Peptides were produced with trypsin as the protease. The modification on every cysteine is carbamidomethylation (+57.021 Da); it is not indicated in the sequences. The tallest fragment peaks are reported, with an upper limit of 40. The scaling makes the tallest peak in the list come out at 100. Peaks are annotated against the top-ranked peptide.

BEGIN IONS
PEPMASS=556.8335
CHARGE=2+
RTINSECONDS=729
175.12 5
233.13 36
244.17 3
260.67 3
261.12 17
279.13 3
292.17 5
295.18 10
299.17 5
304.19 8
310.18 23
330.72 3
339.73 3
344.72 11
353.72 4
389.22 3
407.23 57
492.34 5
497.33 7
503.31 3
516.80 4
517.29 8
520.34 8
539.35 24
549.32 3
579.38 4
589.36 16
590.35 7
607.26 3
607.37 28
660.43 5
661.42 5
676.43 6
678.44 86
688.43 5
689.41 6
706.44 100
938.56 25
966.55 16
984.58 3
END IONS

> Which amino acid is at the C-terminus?
Lysine (K).

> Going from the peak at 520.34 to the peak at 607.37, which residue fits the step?
The match is serine (S): gap 87.03, residue mass 87.03.

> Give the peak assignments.
ion	m/z
internal-PY-CO	233.13
b4^2	260.67
internal-PY	261.12
y2-H2O	292.17
b5-H2O^2	295.18
b5^2	304.19
y2	310.18
b6-H2O^2	344.72
b6^2	353.72
y3-H2O	389.22
y3	407.23
a4	492.34
b4-NH3	503.31
b4	520.34
b5-H2O	589.36
b5	607.37
a6	678.44
b6-H2O	688.43
b6-NH3	689.41
b6	706.44
a8	938.56
b8	966.55

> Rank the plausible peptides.
#1 RHLISVPYK (almost certain, 99%)

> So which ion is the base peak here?
Ion b6 is the peak at m/z 706.44: the first 6 residues (RHLISV), charge 1+.

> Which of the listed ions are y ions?
y2 and y3.

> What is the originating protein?
Mucin-7 (MUC7, A0A8U0V1Y4, Mustela putorius), residues 61 to 69 (shared; other genes: 1).